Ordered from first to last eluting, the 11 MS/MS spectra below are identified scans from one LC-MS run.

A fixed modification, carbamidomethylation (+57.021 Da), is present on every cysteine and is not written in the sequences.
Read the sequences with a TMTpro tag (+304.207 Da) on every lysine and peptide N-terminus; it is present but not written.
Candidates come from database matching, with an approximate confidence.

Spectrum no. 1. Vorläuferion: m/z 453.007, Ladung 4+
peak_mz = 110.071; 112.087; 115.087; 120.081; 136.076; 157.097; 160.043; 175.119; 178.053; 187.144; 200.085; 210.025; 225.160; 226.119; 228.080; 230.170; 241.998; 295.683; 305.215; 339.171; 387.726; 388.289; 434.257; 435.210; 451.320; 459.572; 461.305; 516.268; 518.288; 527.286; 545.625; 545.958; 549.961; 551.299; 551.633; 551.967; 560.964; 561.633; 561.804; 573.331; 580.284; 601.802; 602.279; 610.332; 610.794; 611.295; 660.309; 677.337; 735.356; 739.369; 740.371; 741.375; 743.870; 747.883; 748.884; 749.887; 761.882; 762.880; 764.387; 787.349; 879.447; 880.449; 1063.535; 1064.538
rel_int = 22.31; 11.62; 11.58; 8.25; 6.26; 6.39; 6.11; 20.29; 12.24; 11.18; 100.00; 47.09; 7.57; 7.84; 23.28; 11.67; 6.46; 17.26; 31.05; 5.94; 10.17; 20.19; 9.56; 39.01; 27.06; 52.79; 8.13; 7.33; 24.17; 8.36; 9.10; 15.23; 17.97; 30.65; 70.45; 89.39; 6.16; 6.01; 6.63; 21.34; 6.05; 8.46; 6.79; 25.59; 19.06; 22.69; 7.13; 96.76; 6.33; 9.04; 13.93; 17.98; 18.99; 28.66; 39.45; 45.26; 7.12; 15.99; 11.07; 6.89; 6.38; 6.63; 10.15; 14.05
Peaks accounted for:
112.09,immonium R-NH3
295.68,b2++
305.22,intact tag
387.73,b4++
434.26,b1
451.32,y1
516.27,b6++
518.29,y6++
561.80,y7++
573.33,b2-NH3
601.80,b8++
610.33,y8++
Putative peptide: ERPSPCNGRK (confidence 0.90)

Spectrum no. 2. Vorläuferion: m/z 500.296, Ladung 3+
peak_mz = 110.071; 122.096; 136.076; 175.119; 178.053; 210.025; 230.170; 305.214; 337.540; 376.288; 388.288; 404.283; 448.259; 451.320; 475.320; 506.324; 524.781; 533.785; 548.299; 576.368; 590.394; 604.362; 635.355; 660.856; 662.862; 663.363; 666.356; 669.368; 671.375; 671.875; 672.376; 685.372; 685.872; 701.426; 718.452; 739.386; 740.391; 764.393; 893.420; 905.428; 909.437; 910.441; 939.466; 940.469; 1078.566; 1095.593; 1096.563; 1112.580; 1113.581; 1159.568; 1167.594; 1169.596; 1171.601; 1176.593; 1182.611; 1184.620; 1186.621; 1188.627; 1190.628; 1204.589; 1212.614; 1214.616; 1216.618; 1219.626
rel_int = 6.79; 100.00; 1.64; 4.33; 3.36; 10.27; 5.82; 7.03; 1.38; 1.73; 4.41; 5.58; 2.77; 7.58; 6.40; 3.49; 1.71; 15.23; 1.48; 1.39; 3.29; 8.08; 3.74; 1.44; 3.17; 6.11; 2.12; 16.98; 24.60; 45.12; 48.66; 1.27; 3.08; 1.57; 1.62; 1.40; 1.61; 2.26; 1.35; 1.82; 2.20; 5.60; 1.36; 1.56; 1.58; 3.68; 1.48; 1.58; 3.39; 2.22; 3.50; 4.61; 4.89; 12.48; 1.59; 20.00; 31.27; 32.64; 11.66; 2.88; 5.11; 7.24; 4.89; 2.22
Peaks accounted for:
305.21,intact tag
376.29,a1
404.28,b1
448.26,y4++
451.32,y1
475.32,b2
524.78,b6++
548.30,y6++
576.37,a3
590.39,y2-NH3
604.36,b3
718.45,y3-NH3
764.39,b4
1078.57,y6-NH3
1095.59,y6
Putative peptide: VAECQRK (confidence 0.90)

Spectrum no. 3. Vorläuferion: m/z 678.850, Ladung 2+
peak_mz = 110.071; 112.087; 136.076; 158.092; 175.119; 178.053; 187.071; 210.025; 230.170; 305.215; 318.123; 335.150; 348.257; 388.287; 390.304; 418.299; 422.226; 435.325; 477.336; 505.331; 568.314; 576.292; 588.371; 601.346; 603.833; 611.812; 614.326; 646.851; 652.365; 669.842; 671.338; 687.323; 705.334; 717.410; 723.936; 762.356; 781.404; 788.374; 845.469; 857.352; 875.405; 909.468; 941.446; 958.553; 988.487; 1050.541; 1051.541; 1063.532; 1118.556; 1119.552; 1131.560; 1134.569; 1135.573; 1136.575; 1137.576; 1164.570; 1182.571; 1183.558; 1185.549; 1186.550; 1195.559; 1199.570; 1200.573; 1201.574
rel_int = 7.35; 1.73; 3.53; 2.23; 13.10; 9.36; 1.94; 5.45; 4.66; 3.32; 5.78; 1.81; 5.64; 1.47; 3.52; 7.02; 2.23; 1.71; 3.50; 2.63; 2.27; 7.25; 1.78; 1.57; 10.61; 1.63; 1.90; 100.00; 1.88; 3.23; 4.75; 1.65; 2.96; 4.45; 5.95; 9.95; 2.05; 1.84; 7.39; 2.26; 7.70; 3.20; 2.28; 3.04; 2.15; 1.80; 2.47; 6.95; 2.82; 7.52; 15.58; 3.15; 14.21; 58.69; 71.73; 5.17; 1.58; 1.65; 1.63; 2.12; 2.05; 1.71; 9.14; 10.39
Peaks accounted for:
112.09,immonium R-NH3
158.09,y1-NH3
175.12,y1
305.22,intact tag
318.12,y2-NH3
335.15,y2
390.30,a1
418.30,b1
477.34,a2
505.33,b2
576.29,y4
588.37,b3-CH4SO
646.85,precursor-CH4SO++
652.37,b3
669.84,precursor-H2O++
687.32,y5-H2O
705.33,y5
717.41,b4-CH4SO
781.40,b4
788.37,y6-CH4SO
845.47,b5-CH4SO
875.41,y7-CH4SO
909.47,b5
958.55,b6-CH4SO
1164.57,b7-H2O
Putative peptide: LSM[+15.9949]EQICR (confidence 0.90)

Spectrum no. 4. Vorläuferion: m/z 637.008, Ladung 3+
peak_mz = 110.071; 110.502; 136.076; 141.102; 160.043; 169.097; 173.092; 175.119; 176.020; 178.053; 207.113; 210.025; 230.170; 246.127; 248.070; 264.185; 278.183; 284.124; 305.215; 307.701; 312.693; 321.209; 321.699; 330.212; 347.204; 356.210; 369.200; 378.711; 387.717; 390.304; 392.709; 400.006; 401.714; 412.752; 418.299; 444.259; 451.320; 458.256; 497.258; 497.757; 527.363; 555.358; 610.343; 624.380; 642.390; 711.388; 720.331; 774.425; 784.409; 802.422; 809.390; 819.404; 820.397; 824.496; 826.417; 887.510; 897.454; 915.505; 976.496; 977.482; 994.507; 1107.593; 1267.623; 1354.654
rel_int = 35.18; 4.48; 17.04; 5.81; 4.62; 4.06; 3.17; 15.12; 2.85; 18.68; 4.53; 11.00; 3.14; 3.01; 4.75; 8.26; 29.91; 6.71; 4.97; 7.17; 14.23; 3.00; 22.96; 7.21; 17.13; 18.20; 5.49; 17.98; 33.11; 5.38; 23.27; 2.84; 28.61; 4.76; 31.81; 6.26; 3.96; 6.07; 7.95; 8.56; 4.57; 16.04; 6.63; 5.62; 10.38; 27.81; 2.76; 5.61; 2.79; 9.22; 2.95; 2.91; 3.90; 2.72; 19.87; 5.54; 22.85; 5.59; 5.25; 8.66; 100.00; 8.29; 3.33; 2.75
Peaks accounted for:
110.07,immonium H
141.10,PA-CO internal
169.10,PA internal
175.12,y1
248.07,SC internal
278.18,b2++
284.12,PAD internal
305.22,intact tag
312.69,b3-H2O++
321.70,b3++
369.20,y3
390.30,a1
392.71,b4-H2O++
401.71,b4++
418.30,b1
458.26,b5++
497.26,y4
497.76,y9++
527.36,a2
555.36,b2
610.34,y5
624.38,b3-H2O
642.39,b3
711.39,y6
774.43,a4
784.41,b4-H2O
802.42,b4
809.39,y7-NH3
826.42,y7
887.51,a5
897.45,y8
915.51,b5
976.50,y9-H2O
977.48,y9-NH3
994.51,y9
1107.59,y10
1267.62,y11
1354.65,y12
Putative peptide: LHSCLPADTLQGHR (confidence 0.99)

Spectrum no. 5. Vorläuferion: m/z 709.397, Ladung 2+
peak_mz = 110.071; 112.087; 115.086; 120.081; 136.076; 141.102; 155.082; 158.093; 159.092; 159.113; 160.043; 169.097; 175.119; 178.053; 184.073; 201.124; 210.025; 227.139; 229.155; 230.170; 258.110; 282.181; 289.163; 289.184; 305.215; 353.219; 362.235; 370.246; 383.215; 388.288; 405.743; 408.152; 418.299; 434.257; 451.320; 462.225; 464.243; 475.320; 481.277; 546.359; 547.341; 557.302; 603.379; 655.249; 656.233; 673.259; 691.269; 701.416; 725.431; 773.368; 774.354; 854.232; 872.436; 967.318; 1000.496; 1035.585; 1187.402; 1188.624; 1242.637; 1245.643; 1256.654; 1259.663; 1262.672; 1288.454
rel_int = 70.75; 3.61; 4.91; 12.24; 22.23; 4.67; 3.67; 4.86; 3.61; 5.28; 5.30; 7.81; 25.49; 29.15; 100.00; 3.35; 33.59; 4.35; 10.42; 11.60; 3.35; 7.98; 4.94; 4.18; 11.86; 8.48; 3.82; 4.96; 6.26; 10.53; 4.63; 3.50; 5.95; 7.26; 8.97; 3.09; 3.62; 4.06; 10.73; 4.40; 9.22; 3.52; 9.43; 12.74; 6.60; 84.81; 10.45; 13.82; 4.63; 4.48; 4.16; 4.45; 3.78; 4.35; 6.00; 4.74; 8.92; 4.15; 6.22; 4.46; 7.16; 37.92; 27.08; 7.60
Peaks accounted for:
110.07,immonium H
112.09,immonium R-NH3
120.08,immonium F
158.09,y1-NH3
175.12,y1
305.22,intact tag
383.22,y3
418.30,b1
546.36,b2
773.37,y7
872.44,y8
1000.50,y9
1035.59,b7
Putative peptide: LQVGGFEHAR (confidence 0.99)

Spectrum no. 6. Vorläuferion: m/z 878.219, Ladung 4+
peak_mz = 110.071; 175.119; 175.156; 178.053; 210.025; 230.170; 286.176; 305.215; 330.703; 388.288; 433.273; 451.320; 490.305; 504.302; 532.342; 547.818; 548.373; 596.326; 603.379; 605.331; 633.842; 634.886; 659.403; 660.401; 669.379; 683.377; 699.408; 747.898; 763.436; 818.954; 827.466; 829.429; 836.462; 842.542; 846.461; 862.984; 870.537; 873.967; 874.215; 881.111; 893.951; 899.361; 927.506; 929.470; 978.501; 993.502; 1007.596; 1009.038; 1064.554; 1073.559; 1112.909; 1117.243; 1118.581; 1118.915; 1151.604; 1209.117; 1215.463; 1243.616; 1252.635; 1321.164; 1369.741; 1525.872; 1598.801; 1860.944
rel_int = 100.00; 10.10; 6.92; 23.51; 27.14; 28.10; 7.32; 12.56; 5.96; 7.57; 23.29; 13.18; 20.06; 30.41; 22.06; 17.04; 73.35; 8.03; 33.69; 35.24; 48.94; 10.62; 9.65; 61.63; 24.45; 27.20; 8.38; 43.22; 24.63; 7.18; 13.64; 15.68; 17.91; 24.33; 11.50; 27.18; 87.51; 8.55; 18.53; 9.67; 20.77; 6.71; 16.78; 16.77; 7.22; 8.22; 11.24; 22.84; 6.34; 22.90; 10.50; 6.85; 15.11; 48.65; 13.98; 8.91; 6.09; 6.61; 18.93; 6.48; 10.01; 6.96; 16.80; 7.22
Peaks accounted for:
110.07,immonium H
305.22,intact tag
433.27,b1
451.32,y1
504.30,b7++
532.34,b2
547.82,b8++
548.37,y2
596.33,b9-NH3++
603.38,b3
634.89,y5++
659.40,y3-NH3
660.40,b4
699.41,y6++
763.44,y8++
818.95,y9-NH3++
827.47,y9++
836.46,y4
842.54,a6
862.98,y10++
870.54,b6
873.97,precursor-NH3++++
874.22,precursor-NH3++++ isotope
927.51,y11++
1007.60,b7
1009.04,y12++
1064.55,y13-H2O++
1073.56,y13++
1151.60,y15++
1525.87,y8
Putative peptide: QVAGPLHSNGVEYEAQGAEKCQPK (confidence 0.99)

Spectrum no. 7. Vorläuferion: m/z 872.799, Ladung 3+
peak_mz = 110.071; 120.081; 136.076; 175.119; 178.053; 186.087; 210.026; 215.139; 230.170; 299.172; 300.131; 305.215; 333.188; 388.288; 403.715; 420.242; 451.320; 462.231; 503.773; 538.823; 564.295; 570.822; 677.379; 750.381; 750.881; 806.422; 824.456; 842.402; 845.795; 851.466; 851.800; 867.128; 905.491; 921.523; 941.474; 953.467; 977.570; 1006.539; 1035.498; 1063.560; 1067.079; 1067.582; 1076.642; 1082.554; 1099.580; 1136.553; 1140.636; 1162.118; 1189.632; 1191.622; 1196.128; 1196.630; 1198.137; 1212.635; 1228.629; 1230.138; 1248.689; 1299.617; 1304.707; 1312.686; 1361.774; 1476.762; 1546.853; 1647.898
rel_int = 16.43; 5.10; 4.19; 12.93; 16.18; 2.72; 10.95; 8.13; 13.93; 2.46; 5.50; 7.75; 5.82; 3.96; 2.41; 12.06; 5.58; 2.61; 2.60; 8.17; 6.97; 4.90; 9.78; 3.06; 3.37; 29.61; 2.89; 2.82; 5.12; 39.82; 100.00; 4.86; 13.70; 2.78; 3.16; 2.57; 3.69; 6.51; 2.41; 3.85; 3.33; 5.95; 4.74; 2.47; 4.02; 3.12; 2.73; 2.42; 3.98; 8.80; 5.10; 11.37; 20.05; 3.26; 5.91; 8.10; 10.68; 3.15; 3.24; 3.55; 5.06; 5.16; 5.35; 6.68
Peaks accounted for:
175.12,y1
299.17,GQL internal
305.22,intact tag
333.19,y3
420.24,b1
462.23,y4
538.82,y7-CH4SO++
564.30,b3
570.82,y7++
677.38,b4
806.42,b5
851.47,precursor-CH4SO+++
851.80,precursor-CH4SO+++ isotope
867.13,precursor-NH3+++
905.49,b6
977.57,y6-CH4SO
1006.54,b7
1063.56,b8
1076.64,y7-CH4SO
1140.64,y7
1191.62,b9
1212.64,b18-H2O++
1248.69,y9-CH4SO
1304.71,b10
1312.69,y9
1361.77,y10-CH4SO
1476.76,b12
1546.85,y12-CH4SO
1647.90,y13-CH4SO
Putative peptide: DGSLEVTGQLGDVM[+15.9949]KESAR (confidence 0.99)

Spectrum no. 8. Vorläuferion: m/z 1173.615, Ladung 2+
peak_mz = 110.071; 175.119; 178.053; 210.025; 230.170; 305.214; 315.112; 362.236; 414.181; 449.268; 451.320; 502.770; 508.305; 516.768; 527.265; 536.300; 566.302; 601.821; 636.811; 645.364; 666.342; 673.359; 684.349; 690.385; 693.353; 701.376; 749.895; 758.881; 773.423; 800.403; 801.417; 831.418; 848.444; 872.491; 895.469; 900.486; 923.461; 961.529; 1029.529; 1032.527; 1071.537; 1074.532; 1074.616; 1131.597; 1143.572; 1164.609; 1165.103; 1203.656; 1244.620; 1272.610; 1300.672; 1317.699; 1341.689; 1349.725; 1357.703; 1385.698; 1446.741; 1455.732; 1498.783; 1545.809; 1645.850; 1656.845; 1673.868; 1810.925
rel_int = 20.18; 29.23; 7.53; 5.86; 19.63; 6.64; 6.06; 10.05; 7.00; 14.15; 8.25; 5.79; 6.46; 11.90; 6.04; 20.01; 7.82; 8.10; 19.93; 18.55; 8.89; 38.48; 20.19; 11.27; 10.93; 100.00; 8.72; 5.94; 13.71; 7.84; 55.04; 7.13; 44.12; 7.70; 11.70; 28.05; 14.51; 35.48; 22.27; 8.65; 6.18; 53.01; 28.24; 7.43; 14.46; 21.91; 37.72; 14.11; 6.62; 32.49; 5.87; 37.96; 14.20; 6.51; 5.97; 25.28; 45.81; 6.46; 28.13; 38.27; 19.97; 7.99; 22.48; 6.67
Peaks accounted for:
110.07,immonium H
175.12,y1
305.21,intact tag
315.11,PGC internal
362.24,b1
414.18,PGCV internal
449.27,b2
508.31,a3
527.27,PGCVL internal
536.30,b3
636.81,b9++
645.36,a4
673.36,b4
684.35,y6-NH3
693.35,b10++
701.38,y6
749.90,b11++
773.42,a5
801.42,b5
831.42,y7-NH3
848.44,y7
872.49,a6
900.49,b6
961.53,y8
1029.53,b7
1074.62,y9
1143.57,b8
1164.61,precursor-H2O++
1165.10,precursor-NH3++
1203.66,y10
1244.62,a9
1272.61,b9
1300.67,y11-NH3
1317.70,y11
1357.70,a10
1385.70,b10
1446.74,y12
1498.78,b11
1545.81,y13
1645.85,b12
1656.85,y14-NH3
1673.87,y14
1810.93,y15
Putative peptide: GSSHQVENEILFPGCVLR (confidence 0.99)

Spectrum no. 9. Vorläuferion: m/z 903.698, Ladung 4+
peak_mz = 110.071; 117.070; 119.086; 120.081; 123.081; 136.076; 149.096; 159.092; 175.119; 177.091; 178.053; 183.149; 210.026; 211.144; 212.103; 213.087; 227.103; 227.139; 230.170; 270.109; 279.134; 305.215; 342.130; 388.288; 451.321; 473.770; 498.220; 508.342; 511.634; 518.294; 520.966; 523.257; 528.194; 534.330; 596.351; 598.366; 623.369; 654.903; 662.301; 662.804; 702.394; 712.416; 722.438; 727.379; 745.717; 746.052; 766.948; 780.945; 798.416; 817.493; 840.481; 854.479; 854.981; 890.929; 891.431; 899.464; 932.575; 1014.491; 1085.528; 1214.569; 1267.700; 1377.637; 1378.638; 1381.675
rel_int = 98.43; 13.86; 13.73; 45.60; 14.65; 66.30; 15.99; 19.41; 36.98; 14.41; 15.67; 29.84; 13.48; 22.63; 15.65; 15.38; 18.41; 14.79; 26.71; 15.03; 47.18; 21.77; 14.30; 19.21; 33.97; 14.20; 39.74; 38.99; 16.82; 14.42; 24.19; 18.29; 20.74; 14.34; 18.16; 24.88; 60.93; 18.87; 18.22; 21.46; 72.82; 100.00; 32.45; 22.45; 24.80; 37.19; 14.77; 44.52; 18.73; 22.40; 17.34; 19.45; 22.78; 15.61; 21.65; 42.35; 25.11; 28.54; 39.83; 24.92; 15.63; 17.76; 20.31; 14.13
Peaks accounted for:
110.07,immonium H
120.08,immonium F
136.08,immonium Y
175.12,y1
227.10,PE internal
305.22,intact tag
342.13,PED internal
520.97,b8+++
528.19,PEDAD internal
534.33,b4++
598.37,b5++
654.90,b6++
712.42,b7++
727.38,y5
745.72,b14+++
746.05,b14+++ isotope
780.95,b8++
798.42,y6
854.48,b9++
854.98,b9++ isotope
899.46,y7
1014.49,y8
1085.53,y9
1214.57,y10
1377.64,y11
1378.64,y11 isotope
Putative peptide: GLCKQIDHFPEDADYEADTAEYFLR (confidence 0.99)

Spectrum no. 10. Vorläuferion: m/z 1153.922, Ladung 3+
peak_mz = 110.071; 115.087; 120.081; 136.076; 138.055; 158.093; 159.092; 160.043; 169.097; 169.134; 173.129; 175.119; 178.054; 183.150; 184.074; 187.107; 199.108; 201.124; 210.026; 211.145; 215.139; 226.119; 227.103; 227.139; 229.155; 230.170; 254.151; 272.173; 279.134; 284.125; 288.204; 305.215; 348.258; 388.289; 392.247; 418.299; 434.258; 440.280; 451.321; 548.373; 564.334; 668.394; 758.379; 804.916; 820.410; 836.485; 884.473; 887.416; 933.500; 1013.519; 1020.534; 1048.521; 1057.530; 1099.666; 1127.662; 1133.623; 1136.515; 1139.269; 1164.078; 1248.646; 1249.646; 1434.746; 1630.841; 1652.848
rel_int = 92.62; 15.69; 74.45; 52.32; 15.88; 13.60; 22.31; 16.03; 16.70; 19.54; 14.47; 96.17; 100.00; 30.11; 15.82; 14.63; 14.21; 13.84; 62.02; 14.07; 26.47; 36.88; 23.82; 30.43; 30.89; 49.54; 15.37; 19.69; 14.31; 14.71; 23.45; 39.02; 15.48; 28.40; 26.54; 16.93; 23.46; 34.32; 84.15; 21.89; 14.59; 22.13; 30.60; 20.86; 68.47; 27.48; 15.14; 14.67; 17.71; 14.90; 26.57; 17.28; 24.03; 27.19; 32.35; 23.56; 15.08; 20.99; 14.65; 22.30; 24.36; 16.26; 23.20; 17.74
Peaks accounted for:
120.08,immonium F
158.09,y1-NH3
175.12,y1
226.12,PGA internal
254.15,VPG internal
284.13,PGE internal
288.20,y2
305.22,intact tag
418.30,b1
564.33,b7++
820.41,y7
884.47,b13++
933.50,y8
1013.52,b15++
1020.53,y9
1048.52,b16-NH3++
1099.67,a7
1127.66,b7
1133.62,y10
1164.08,b18++
1248.65,y11
1249.65,y11 isotope
1434.75,y13
Putative peptide: IRPEMPVPGELDEEESVDLSIPGACFLR (confidence 0.90)

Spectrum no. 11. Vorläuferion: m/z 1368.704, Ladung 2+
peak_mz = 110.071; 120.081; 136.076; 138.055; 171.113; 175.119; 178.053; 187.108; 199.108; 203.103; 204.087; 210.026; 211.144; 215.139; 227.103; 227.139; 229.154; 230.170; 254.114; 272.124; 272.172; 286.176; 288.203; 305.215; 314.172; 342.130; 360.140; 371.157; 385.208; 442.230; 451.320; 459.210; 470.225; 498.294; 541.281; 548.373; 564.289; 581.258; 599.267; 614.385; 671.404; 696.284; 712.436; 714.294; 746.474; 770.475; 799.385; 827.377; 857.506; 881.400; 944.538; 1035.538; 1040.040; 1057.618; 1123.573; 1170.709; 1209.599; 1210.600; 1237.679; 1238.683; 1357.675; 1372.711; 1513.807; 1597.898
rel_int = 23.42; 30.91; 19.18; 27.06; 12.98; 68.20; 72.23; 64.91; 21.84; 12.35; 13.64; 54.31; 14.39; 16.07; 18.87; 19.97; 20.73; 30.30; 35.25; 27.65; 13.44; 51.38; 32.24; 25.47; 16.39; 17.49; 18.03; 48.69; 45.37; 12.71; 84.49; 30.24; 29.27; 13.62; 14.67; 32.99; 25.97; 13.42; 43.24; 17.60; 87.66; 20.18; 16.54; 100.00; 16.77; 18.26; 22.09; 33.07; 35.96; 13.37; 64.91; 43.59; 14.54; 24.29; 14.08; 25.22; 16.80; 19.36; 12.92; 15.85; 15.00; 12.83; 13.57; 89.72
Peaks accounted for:
120.08,immonium F
175.12,y1
288.20,y2
305.22,intact tag
712.44,y6
881.40,b5
1237.68,y11
1238.68,y11 isotope
Putative peptide: ESEACMLVFQPELADVLPDLR (confidence 0.90)

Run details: The study covers Acyrthosiphon pisum and Mus musculus. Carbonate membrane enrichment, NEM blocking of free cysteines, Lys-C/trypsin digestion, TMTpro labelling, SDC acid precipitation, DTT de-palmitoylation and iodoacetamide alkylation, high-pH RP fractionation into 20 fractions; nanoLC C18, Orbitrap Exploris 480, HCD. Sample conditions: material: tissue membrane protein fraction (pooled TMT mix of six tissues); tmt channels: kidney, heart, brain, liver, brown adipose tissue, white adipose tissue (2 replicates each), tissue mixture; extract: SDC-ACE enriched de-palmitoylated peptides; method: TMTpro labelling, high pH RP fractionation, Orbitrap Exploris 480, HCD; fraction: high pH fraction 04. Cleavage enzyme: trypsin. Fragment ions were generated by HCD.